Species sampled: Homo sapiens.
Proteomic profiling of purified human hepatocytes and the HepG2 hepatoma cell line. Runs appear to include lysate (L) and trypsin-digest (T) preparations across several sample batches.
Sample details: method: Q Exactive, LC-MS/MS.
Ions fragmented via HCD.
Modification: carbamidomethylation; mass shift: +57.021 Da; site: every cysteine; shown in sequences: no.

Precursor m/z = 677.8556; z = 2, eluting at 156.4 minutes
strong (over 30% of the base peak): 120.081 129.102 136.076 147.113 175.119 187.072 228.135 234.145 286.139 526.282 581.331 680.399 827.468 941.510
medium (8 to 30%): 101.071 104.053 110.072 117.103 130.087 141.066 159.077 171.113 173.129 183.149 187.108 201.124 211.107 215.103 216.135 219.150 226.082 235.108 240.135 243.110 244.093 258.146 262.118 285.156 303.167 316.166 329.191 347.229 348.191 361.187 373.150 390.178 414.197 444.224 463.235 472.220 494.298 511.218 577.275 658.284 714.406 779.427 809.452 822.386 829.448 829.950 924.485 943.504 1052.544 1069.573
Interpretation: ADVQNFVSFISK, very strong, 99%
Mods: none
Theoretical neutral mass: 1353.6929 Da
Protein's organism: Homo sapiens
Order not fixed by the main ion series: A1-D2
Peak identities: 234.145 = y(2), 581.331 = y(5), 941.510 = y(8), 680.399 = y(6), 120.081 = imm(F), 228.135 = int(VQ), 827.468 = y(7), 187.072 = b(2), 147.113 = y(1), 129.102 = y(1)-H2O, 286.139 = b(3), 526.282 = y(9)-H2O 2+, 347.229 = y(3), 187.108 = int(VS), 1052.544 = y(9)-NH3, 101.071 = imm(Q), 494.298 = y(4), 1069.573 = y(9), 159.077 = a(2), 130.087 = y(1)-NH3, 243.110 = int(QN), 258.146 = a(3), 216.135 = y(2)-H2O, 201.124 = int(IS), 511.218 = b(5)-NH3, 361.187 = int(NFV), 262.118 = int(NF), 235.108 = int(SF), 215.103 = int(DV), 173.129 = int(IS-CO), 924.485 = y(8)-NH3, 390.178 = int(QNF), 348.191 = int(SFI), 414.197 = b(4), 809.452 = y(7)-H2O, 658.284 = b(6)-NH3